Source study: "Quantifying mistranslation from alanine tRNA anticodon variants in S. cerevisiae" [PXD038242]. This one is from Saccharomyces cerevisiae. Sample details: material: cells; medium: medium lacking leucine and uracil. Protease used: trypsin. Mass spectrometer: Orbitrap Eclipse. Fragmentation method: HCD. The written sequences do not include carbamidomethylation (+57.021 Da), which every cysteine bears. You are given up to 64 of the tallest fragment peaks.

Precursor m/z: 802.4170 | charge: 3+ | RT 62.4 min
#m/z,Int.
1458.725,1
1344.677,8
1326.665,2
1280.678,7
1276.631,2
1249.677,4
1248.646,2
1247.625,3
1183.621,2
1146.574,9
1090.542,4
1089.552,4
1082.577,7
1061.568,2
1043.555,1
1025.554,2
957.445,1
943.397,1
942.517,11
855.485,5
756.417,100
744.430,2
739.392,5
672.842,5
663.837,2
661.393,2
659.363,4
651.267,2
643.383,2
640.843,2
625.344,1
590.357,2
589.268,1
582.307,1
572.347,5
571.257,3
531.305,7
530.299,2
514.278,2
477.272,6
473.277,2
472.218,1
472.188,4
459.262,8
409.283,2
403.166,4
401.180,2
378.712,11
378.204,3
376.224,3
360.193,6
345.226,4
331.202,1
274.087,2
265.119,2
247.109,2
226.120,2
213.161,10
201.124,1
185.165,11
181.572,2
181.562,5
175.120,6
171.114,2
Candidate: VLYTIATGQNPTGM(+15.99)SVPQWK(+42.01)R
Confidence: 0.99
Other candidates: none
Monoisotopic mass: 2404.2209 Da | Error: +3.4 ppm | Bond coverage: 17 of 20
What each peak is: 175.120: y1, 345.226: y2, 531.305: y3, 659.363: y4, 756.417: y5, 378.712: y5^2+, 855.485: y6, 942.517: y7, 1089.552: y8, 1146.574: y9, 1247.625: y10, 1344.677: y11, 672.842: y11^2+, 1458.725: y12, 213.161: b2, 376.224: b3, 477.272: b4, 590.357: b5, 661.393: b6, 1061.568: b10, 514.278: y3-17, 739.392: y5-17, 1025.554: y8-64, 1082.577: y9-64, 1183.621: y10-64, 1280.678: y11-64, 1326.665: y11-18, 640.843: y11-64^2+, 663.837: y11-18^2+, 459.262: b4-18, 572.347: b5-18, 643.383: b6-18, 744.430: b7-18, 1043.555: b10-18, 185.165: a2, 226.120: internal PQ, 247.109: internal YT-18, 265.119: internal YT, 360.193: internal LYT-18, 378.204: internal LYT, 401.180: internal TGQN, 403.166: internal PTGM(+15.99), 582.307: internal PQWK(+42.01), 589.268: internal PTGM(+15.99)SV